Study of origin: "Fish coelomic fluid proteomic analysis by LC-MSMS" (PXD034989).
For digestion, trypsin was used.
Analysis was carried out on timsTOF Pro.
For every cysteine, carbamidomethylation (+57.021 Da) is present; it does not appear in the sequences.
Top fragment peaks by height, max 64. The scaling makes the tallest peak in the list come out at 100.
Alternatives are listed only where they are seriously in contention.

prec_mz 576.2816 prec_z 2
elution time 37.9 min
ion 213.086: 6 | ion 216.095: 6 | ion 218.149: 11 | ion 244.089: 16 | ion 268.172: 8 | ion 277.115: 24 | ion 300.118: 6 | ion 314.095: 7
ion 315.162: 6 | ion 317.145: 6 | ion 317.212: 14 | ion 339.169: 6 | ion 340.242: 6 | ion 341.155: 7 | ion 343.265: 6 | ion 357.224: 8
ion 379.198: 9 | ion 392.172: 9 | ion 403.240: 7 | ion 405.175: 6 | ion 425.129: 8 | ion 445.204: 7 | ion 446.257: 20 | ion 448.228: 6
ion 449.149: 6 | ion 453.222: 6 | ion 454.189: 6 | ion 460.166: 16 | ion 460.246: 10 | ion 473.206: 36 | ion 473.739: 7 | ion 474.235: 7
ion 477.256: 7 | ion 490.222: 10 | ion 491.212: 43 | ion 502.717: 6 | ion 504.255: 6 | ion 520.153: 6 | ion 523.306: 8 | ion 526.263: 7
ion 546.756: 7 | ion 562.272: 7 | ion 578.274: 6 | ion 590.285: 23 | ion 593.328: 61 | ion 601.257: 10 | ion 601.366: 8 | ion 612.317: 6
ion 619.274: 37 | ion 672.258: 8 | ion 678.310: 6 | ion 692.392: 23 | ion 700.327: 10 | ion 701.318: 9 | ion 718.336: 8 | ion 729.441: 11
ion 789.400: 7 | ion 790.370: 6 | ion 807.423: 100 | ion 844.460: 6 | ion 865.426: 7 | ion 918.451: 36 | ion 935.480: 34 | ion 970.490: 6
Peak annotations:
| m/z | ion |
|---|---|
| 218.149 | y2 |
| 446.257 | y4 |
| 593.328 | y5 |
| 692.392 | y6 |
| 807.423 | y7 |
| 935.480 | y8 |
| 460.166 | b4 |
| 918.451 | y8-NH3 |
| 317.145 | a3 |
| 491.212 | internal DVFE |
Sequences that fit:
1. SEQDVFEVAK	secure
Calculated mass: 1150.5506 Da
Backbone bonds with an ion: 6 of 9
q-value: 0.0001
Source protein: Zona pellucida sperm-binding protein 2-like (LOC109044961, A0A9R0ALT4)
Position in protein: 134-143
Neutral mass: 1150.549 Da
Order taken from the database: S1-E2, E7-V8, A9-K10